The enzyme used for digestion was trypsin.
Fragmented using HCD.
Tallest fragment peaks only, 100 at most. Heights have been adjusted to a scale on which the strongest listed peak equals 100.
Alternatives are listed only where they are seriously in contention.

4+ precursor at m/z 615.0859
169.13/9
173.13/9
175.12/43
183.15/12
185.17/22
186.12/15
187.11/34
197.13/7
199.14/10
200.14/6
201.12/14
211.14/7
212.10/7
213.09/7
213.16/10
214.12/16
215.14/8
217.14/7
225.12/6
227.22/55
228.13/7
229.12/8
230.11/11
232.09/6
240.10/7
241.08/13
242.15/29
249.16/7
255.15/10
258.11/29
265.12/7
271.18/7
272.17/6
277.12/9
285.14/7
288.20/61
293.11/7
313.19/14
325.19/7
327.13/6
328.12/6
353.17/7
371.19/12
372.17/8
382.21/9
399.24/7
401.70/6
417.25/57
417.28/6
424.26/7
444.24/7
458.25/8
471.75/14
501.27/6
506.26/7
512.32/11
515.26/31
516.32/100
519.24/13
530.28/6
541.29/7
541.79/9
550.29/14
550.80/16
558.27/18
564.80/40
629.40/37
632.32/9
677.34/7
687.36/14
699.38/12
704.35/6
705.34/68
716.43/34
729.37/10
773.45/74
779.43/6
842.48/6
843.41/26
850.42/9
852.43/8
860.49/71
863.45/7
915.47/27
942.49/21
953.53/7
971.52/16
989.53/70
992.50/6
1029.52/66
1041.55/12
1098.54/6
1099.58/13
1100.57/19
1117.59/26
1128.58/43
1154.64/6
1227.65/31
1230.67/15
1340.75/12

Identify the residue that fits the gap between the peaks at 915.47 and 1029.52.
Spacing 114.05 -> asparagine (N), residue mass 114.04.

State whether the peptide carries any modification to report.
None.

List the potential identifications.
SVYAHFPINVVIQESGSLVEIR
Est. probability: 0.99

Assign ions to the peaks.
173.13 int SL-CO; 175.12 y1; 183.15 int PI-CO; 185.17 int VI-CO; 186.12 int NV-CO; 187.11 b2; 199.14 int VV; 200.14 int IN-CO; 201.12 int SL; 211.14 int PI; 213.16 int VI; 214.12 int NV; 228.13 int IN; 229.12 int VE; 230.11 int QE-CO; 232.09 int SGS; 240.10 int QE-H2O; 242.15 int IQ; 258.11 int QE; 271.18 y2-NH3; 285.14 int HF; 288.20 y2; 313.19 int NVV; 325.19 int PIN; 353.17 b6 2+; 371.19 int IQE; 372.17 int YAH; 399.24 y3-H2O; 401.70 b7 2+; 417.25 y3; 424.26 int PINV; 506.26 b9-H2O 2+; 515.26 b9 2+; 516.32 y4; 519.24 int YAHF; 530.28 a5; 550.29 y10-H2O 2+; 550.80 y10-H2O 2+ 13C; 558.27 b5; 564.80 b10 2+; 629.40 y5; 677.34 a6; 705.34 b6; 716.43 y6; 773.45 y7; 842.48 y8-H2O; 860.49 y8; 915.47 b8; 971.52 b18 2+; 989.53 y9; 1029.52 b9; 1099.58 y10-H2O; 1100.57 y10-NH3; 1117.59 y10; 1128.58 b10; 1227.65 b11; 1230.67 y11
Apparently also in the isolation window: LM[Oxidation]DPLLYEYAGTWPR/3 at m/z 614.30, with 272.17 y2; 458.25 y3; 687.36 y6; 699.38 b6; 850.42 y7